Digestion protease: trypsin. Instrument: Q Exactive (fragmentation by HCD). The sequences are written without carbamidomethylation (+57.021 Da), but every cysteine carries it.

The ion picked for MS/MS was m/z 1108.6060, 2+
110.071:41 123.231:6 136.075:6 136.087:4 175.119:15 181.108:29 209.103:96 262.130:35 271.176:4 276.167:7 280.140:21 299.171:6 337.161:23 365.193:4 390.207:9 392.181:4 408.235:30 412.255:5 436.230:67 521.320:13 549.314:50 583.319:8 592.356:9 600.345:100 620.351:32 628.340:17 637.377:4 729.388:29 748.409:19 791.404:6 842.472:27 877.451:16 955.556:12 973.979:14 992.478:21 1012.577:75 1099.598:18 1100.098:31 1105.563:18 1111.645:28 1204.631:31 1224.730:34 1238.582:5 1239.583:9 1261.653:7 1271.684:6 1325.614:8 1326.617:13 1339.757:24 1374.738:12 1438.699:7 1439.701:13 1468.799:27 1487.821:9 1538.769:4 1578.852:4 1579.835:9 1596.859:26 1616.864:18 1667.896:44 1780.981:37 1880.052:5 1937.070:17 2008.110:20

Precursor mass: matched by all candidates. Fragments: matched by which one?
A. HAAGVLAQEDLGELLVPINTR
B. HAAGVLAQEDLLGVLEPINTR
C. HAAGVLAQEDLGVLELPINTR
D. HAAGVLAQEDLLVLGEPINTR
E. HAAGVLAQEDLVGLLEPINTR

E fits best. b and y ions matched in the spectrum: 25 for A, 29 for B, 29 for C, 27 for D and 33 for E.

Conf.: firm, 99%
Labelled peaks: 175.119 = y1; 276.167 = y2; 390.207 = y3; 600.345 = y5; 729.388 = y6; 842.472 = y7; 955.556 = y8; 1012.577 = y9; 1111.645 = y10; 1224.730 = y11; 1339.757 = y12; 1468.799 = y13; 1596.859 = y14; 1667.896 = y15; 1780.981 = y16; 1880.052 = y17; 1937.070 = y18; 2008.110 = y19; 209.103 = b2; 280.140 = b3; 337.161 = b4; 436.230 = b5; 549.314 = b6; 620.351 = b7; 748.409 = b8; 877.451 = b9; 992.478 = b10; 1105.563 = b11; 1204.631 = b12; 1261.653 = b13; 1374.738 = b14; 1487.821 = b15; 1616.864 = b16; 583.319 = y5-NH3; 1578.852 = y14-H2O; 1579.835 = y14-NH3; 262.130 = b3-H2O; 181.108 = a2; 408.235 = a5; 521.320 = a6; 592.356 = a7; 1099.598 = prec-H2O^2+; 1100.098 = prec-NH3^2+; 299.171 = int AAGV; 412.255 = int VLAQ; 110.071 = H immonium
Another precursor seems to contribute: DLYANTVLSGGTTMYPGIADR, charge 2, m/z 1108.04; its peaks: 392.181 = b3; 628.340 = y6; 791.404 = y7; 1238.582 = y12; 1325.614 = y13; 1438.699 = y14